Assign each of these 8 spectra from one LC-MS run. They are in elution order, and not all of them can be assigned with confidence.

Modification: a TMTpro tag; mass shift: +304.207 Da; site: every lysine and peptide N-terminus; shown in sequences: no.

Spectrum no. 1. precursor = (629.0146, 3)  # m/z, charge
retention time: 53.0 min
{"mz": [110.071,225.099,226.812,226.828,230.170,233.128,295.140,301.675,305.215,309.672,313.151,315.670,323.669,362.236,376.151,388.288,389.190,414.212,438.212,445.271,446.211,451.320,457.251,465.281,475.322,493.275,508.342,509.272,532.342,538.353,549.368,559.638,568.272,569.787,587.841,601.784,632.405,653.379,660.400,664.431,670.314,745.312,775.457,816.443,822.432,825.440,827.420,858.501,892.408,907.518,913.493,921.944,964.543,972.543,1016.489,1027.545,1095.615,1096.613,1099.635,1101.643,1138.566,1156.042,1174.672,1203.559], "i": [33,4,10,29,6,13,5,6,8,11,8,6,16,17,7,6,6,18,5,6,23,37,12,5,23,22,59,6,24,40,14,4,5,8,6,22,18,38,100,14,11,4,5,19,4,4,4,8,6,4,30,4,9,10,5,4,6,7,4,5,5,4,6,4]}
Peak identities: 660.400 -> b4, 538.353 -> y2, 653.379 -> y3, 451.320 -> y1, 913.493 -> y5, 532.342 -> b3, 475.322 -> b2, 816.443 -> y4, 632.405 -> a4, 362.236 -> b1, 457.251 -> y5²⁺, 972.543 -> b7, 305.215 -> tag ion, 313.151 -> int PTN, 858.501 -> b6, 376.151 -> int PYD, 295.140 -> int PTN-H2O, 1027.545 -> y6
Suggested sequence: GLGQPTNPYDSK
Est. probability: 0.99
Measured neutral mass: 1884.022 Da | Stretches of unproven order: P5-T6

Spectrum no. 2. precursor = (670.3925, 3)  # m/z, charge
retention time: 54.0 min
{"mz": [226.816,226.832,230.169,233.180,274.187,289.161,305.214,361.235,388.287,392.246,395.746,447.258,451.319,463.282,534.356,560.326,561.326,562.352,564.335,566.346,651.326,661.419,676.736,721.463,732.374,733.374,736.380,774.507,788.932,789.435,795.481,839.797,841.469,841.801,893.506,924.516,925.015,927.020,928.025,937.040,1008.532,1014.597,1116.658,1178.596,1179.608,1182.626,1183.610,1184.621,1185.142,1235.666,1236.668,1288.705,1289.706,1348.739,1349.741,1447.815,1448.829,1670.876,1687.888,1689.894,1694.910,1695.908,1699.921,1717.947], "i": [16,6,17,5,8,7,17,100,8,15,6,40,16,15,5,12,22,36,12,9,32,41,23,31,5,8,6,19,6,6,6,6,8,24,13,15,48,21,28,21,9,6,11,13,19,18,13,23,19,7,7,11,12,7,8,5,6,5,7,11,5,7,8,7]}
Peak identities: 361.235 -> y3²⁺, 661.419 -> b4, 447.258 -> y5²⁺, 562.352 -> b3, 721.463 -> y3, 774.507 -> b5, 305.214 -> tag ion, 451.319 -> y1, 463.282 -> b2, 392.246 -> b1, 893.506 -> y5, 1289.706 -> b10+i, 1116.658 -> b8, 1288.705 -> b10, 1008.532 -> y6, 1349.741 -> y9+i, 1236.668 -> y8+i, 1348.739 -> y9, 1235.666 -> y8, 1448.829 -> y10+i, 534.356 -> a3, 1447.815 -> y10
Suggested sequence: SAVVIQVDGN[Deamidated]NRK
Est. probability: 0.99
Measured neutral mass: 2008.156 Da | Stretches of unproven order: Q6-V7, G9-N10, N11-R12

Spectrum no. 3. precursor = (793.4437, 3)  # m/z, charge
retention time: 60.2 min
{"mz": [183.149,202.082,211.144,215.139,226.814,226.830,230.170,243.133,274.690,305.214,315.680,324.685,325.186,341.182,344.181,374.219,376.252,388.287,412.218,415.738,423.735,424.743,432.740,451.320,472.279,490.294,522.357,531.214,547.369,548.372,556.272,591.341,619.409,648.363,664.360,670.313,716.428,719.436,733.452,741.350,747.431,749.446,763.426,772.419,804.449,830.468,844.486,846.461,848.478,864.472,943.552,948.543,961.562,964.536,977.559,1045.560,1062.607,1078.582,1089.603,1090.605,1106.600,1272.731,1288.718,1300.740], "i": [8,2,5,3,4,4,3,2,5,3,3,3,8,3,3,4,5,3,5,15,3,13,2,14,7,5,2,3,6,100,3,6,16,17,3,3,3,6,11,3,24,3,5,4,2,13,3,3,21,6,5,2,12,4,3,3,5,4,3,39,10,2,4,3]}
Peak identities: none made
Suggested sequence: no confident match
Measured neutral mass: 2377.309 Da

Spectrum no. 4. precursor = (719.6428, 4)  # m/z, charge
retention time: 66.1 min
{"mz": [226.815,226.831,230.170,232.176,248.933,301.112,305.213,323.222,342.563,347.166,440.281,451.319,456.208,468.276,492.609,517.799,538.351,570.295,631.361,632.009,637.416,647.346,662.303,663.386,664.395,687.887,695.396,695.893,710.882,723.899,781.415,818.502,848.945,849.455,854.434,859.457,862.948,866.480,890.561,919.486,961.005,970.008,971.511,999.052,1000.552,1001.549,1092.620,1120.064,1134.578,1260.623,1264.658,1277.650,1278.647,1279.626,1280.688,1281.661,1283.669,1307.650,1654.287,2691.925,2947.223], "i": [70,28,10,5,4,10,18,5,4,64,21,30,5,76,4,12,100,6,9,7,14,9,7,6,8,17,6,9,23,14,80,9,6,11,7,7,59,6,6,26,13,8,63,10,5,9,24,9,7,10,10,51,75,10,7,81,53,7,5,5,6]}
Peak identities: 538.351 -> y2, 781.415 -> b11²⁺, 862.948 -> b12²⁺, 451.319 -> y1, 919.486 -> b13²⁺, 305.213 -> tag ion, 723.899 -> b10²⁺, 637.416 -> y3, 961.005 -> b14-H2O²⁺, 517.799 -> b6²⁺, 849.455 -> y5-NH3, 301.112 -> int QGN[Deamidated], 695.893 -> b9²⁺+i, 631.361 -> b8²⁺, 1120.064 -> b17²⁺, 970.008 -> b14²⁺, 854.434 -> b12-NH3²⁺, 695.396 -> b9²⁺, 866.480 -> y5
Suggested sequence: VVYRPDINQGN[Deamidated]YLTANDVSK
Est. probability: 0.98
Measured neutral mass: 2874.542 Da | Stretches of unproven order: V1-D6, I7-N8, N16-D17

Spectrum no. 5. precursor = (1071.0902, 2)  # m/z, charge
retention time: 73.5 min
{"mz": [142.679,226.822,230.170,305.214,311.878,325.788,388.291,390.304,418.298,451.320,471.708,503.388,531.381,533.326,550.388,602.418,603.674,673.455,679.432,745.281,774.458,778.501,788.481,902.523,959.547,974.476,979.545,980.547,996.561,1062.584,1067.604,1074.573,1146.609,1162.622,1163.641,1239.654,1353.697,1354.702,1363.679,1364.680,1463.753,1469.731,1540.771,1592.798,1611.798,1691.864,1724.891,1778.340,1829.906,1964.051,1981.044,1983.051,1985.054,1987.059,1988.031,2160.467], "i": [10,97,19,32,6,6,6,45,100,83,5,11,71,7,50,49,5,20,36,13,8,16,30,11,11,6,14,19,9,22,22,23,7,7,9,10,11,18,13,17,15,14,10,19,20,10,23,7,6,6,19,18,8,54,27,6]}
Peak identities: 418.298 -> b1, 451.320 -> y1, 531.381 -> b2, 550.388 -> y2, 602.418 -> b3, 390.304 -> a1, 679.432 -> y3, 305.214 -> tag ion, 788.481 -> b5, 1074.573 -> b8, 1067.604 -> y6, 1062.584 -> prec-NH3²⁺, 673.455 -> b4, 1592.798 -> y12-H2O, 1354.702 -> y9+i, 1364.680 -> b10+i, 778.501 -> y4, 979.545 -> y5-NH3, 1363.679 -> b10, 902.523 -> b6, 503.388 -> a2, 1353.697 -> y9, 959.547 -> b7, 1239.654 -> y8, 996.561 -> y5
Suggested sequence: IIAADNGDAW[Dioxidation]VEVK
Est. probability: 0.90
Measured neutral mass: 2140.166 Da | Stretches of unproven order: none

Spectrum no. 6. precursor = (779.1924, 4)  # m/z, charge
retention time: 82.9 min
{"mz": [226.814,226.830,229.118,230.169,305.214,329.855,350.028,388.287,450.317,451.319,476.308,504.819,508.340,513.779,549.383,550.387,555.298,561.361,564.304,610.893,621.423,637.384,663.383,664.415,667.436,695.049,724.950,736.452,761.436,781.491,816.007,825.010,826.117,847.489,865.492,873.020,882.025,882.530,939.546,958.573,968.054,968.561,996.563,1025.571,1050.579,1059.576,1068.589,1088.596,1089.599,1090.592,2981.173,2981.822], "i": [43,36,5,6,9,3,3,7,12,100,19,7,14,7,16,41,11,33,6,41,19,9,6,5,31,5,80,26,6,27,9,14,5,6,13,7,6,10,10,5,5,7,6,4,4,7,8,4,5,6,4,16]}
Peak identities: 451.319 -> y1, 724.950 -> b8²⁺, 550.387 -> y2, 610.893 -> b6²⁺, 561.361 -> b5²⁺, 667.436 -> b7²⁺, 781.491 -> b9²⁺, 736.452 -> y4, 476.308 -> b3²⁺, 621.423 -> y3, 825.010 -> b10²⁺, 865.492 -> y5, 882.530 -> b11²⁺+i, 939.546 -> b12²⁺, 305.214 -> tag ion, 816.007 -> b10-H2O²⁺, 1068.589 -> b16²⁺, 1059.576 -> b16-H2O²⁺, 504.819 -> b4²⁺, 968.561 -> b13²⁺+i, 873.020 -> b11-H2O²⁺, 847.489 -> y5-H2O, 882.025 -> b11²⁺, 996.563 -> b14²⁺, 968.054 -> b13²⁺, 229.118 -> int LD
Suggested sequence: KVDGLVLDLSNN[Deamidated]GGGSLEDAVK
Est. probability: 0.90
Alternative assignments: KVDGLVLDLSN[Deamidated]NGGGSLEDAVK, 0.10
Localization is not certain.
Measured neutral mass: 3112.740 Da | Stretches of unproven order: K1-D3, G15-S16

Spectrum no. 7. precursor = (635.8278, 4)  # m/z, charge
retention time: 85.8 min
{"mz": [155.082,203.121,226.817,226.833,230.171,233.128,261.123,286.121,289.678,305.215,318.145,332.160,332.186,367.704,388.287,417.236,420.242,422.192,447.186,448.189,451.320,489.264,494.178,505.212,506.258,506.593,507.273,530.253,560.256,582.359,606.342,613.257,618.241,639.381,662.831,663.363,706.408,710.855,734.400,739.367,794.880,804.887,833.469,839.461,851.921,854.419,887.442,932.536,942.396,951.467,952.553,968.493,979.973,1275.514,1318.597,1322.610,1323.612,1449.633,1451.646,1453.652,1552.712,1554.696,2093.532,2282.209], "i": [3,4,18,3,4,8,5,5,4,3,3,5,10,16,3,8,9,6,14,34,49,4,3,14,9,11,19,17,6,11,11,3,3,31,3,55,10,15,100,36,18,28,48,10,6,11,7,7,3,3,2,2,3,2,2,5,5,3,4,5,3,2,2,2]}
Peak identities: 734.400 -> b5, 663.363 -> b4, 451.320 -> y1, 833.469 -> b6, 739.367 -> y11²⁺, 639.381 -> y3, 804.887 -> y12²⁺, 507.273 -> b2, 710.855 -> y10²⁺, 854.419 -> y13²⁺, 606.342 -> b3, 582.359 -> y2, 706.408 -> a5, 839.461 -> y5, 420.242 -> b1, 233.128 -> int PY-CO, 932.536 -> b7, 261.123 -> int PY, 286.121 -> int MGP, 332.160 -> int PYA, 489.264 -> b2-H2O, 318.145 -> int GPY, 305.215 -> tag ion, 155.082 -> int GP, 952.553 -> y6
Suggested sequence: DSVGAVVMGPYADLAEGMK + a sodium ion in place of a proton (+21.982 Da) (site open)
Est. probability: 0.90
Measured neutral mass: 2539.282 Da

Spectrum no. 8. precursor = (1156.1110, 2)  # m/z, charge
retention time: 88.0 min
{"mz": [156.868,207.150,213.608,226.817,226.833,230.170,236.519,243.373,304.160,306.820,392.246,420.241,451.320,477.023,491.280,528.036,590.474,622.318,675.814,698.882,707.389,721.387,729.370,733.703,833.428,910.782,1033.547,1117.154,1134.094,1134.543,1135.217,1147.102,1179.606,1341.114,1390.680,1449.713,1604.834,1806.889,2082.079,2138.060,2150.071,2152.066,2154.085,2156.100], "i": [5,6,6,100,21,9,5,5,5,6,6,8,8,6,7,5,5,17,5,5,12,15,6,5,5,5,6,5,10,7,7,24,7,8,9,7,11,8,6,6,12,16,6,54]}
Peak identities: 1147.102 -> prec-H2O²⁺, 707.389 -> b4, 1604.834 -> y12, 1806.889 -> y14, 451.320 -> y1, 1179.606 -> b8, 729.370 -> y4-NH3, 392.246 -> b1, 1033.547 -> y7, 833.428 -> y5
Suggested sequence: SLSDTLEEVLSSSGEK and a sodium ion in place of a proton (+21.982 Da), position not fixed by the fragments
Est. probability: 0.90
Measured neutral mass: 2310.207 Da

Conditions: Protein cleavage by trypsin. Measurements were performed with Orbitrap Fusion Lumos as the instrument.